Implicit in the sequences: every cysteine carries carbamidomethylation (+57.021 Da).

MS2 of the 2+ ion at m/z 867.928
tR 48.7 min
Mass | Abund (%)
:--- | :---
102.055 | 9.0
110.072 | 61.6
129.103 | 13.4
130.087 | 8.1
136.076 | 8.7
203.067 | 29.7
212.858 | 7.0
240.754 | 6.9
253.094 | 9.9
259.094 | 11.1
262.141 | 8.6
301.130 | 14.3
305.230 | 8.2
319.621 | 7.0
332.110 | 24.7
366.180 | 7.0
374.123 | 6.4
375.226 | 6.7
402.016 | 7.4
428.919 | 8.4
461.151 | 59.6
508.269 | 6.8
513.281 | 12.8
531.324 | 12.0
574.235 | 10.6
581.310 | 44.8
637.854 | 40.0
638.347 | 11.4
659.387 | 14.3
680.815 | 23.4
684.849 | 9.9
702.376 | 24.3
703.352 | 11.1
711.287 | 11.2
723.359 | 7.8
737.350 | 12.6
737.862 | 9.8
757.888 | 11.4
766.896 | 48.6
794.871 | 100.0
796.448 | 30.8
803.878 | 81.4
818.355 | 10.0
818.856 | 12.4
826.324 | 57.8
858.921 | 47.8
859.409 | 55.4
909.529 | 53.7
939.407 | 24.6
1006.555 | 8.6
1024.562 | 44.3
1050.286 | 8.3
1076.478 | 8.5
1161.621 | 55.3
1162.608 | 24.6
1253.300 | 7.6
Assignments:
262.141  y2
375.226  y3
531.324  y4
659.387  y5
796.448  y6
909.529  y7
1024.562  y8
1161.621  y9
581.310  y9++
637.854  y10++
702.376  y11++
766.896  y12++
203.067  b2
332.110  b3
461.151  b4
574.235  b5
711.287  b6
826.324  b7
939.407  b8
1076.478  b9
680.815  b11++
737.350  b12++
794.871  b13++
129.103  y1-H2O
130.087  y1-NH3
1006.555  y8-H2O
757.888  y12-H2O++
858.921  parent-H2O++
859.409  parent-NH3++
253.094  int. HD
259.094  int. EE
366.180  int. IHD
374.123  int. DEE
513.281  int. QRID
102.055  imm. E
110.072  imm. H
Best candidate: SDEEIHDLHQRIDK
Posterior probability: 0.99
Elemental formula: C72H115N23O27
From protein: Epoxide hydrolase 1 (EPHX1, P07099)
Position in protein: 56-69
Taxon: Homo sapiens
Order not shown by the fragments: S1-D2

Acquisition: This one is from Homo sapiens. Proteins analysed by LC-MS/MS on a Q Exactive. Experimental condition: method: Q Exactive, LC-MS/MS. Fragmentation by HCD.